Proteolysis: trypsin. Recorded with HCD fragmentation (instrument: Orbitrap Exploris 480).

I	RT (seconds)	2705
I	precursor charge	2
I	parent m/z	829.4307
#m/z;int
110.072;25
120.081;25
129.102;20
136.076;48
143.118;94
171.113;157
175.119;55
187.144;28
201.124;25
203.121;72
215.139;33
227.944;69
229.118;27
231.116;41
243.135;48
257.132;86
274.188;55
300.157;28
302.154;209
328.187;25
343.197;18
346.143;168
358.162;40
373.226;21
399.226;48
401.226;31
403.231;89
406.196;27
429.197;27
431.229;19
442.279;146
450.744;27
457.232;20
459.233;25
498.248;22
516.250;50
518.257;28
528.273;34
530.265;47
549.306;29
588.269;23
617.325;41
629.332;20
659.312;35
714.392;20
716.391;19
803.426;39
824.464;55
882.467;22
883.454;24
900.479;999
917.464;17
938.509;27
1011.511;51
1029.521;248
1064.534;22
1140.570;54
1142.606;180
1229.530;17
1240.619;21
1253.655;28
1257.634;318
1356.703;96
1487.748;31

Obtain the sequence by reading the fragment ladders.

The precursor, m/z 829.4307 with charge state 2+, has neutral mass 1656.847 Da.

The y-ion series, read from the C-terminus, with a start of 19.018 (water plus a proton):
y1 175.119: +156.101 = R
y2 274.188: +99.069 = V
y3 403.231: +129.043 = E
y4 518.257: +115.026 = D
y5 617.325: +99.068 = V
y6 716.391: +99.066 = V
y7 803.426: +87.035 = S
y8 900.479: +97.053 = P
y9 1029.521: +129.042 = E
y10 1142.606: +113.085 = L/I
y11 1257.634: +115.028 = D
y12 1356.703: +99.069 = V
y13 1487.748: +131.045 = M
From the final y ion to the whole peptide (MH+): 170.11 = a gap (could be A + V, or G + L/I, in either order)

b fragments, read from the N-terminus, starting with one proton (1.007):
b2 171.113: +170.106 = a gap (could be A + V, or G + L/I, in either order)
b3 302.154: +131.041 = M
b4 401.226: +99.072 = V
b5 516.250: +115.024 = D
b6 629.332: +113.082 = L/I

That gives [gap 170.106]MVDLEPSVVDEVR; these steps do not settle the rest. L stands for leucine or isoleucine, which have the same mass.

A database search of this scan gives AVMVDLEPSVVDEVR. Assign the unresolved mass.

Gap 170.106 -> AV (170.106)
The peptide's calculated mass is 1656.839 Da.

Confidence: 0.99
Interpreted peaks: 175.119 is y1, 274.188 is y2, 403.231 is y3, 518.257 is y4, 617.325 is y5, 716.391 is y6, 803.426 is y7, 900.479 is y8, 450.744 is y8^2+, 1029.521 is y9, 1142.606 is y10, 1257.634 is y11, 1356.703 is y12, 1487.748 is y13, 171.113 is b2, 302.154 is b3, 401.226 is b4, 516.250 is b5, 629.332 is b6, 882.467 is y8-18, 883.454 is y8-17, 1011.511 is y9-18, 143.118 is a2, 373.226 is a4, 201.124 is internal DL-28, 203.121 is internal VM-28, 215.139 is internal LE-28, 229.118 is internal DL, 231.116 is internal VM, 243.135 is internal LE, 328.187 is internal VDL, 346.143 is internal MVD, 358.162 is internal DLE, 457.232 is internal VDLE